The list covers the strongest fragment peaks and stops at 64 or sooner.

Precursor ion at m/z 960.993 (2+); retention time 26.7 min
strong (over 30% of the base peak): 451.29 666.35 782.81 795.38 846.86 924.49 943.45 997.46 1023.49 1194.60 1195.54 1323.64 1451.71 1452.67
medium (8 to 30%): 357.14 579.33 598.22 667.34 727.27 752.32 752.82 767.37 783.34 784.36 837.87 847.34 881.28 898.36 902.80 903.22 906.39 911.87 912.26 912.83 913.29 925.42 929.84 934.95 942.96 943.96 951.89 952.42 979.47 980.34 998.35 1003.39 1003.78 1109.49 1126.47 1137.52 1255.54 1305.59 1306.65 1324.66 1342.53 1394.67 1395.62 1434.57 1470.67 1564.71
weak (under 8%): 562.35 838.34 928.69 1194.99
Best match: VEQLGAEGNVEESQK[TMTpro]
ID confidence: near certain
Modified residues: a TMTpro tag on K15
Chemical formula: C74[13C]7H134N20[15N]2O31
Calculated monoisotopic mass: 1919.9761 Da
Explained intensity: 74%
Bonds covered: 13 of 14
Source protein: Putative RNA-binding protein Luc7-like 2 (LUC7L2, Q9Y383)
Protein positions: 140-154
Taxon: Homo sapiens
Neutral mass: 1919.971 Da
Interpreted peaks: 924.49 -> y5 | 1194.60 -> y8 | 666.35 -> y3 | 1451.71 -> y11 | 451.29 -> y1 | 997.46 -> b10 | 1323.64 -> y9 | 795.38 -> y4 | 846.86 -> y13^2 | 782.81 -> y12^2 | 1452.67 -> y11 13C | 1023.49 -> y6 | 925.42 -> y5 13C | 579.33 -> y2 | 727.27 -> b7 | 1255.54 -> b12 | 1137.52 -> y7 | 1394.67 -> y10 | 1126.47 -> b11 | 898.36 -> b9 | 951.89 -> precursor-H2O^2 | 1470.67 -> b14 | 980.34 -> b10-NH3 | 1324.66 -> y9 13C | 998.35 -> b10 13C | 598.22 -> b6 | 1342.53 -> b13 | 357.14 -> b3 | 881.28 -> b9-NH3 | 1395.62 -> y10 13C | 1306.65 -> y9-NH3 | 906.39 -> y5-H2O | 667.34 -> y3 13C | 784.36 -> b8 | 1109.49 -> b11-NH3 | 767.37 -> b8-NH3 | 1564.71 -> y12 | 979.47 -> b10-H2O | 1305.59 -> y9-H2O | 562.35 -> y2-NH3

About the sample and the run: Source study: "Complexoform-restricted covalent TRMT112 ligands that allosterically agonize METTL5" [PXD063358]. Taxon: Homo sapiens. Sample conditions: strain: Ramos; material: cells; extract: streptavidin enrichment of probe-labelled proteins (protein-directed ABPP); method: TMT multiplex, MS3, Orbitrap; multiplexed conditions: DMSO or competitors FWG-1A, FWG-1B, FWG-2A, FWG-2B (50 µM, 3 h) followed by alkyne probes FWG-3A, FWG-3B, FWG-4A, FWG-4B (10 µM, 1 h); fraction: 01. Peptides were generated by digestion with trypsin. Fragmentation = CID. The fragment scans are low resolution (about ±0.5 m/z).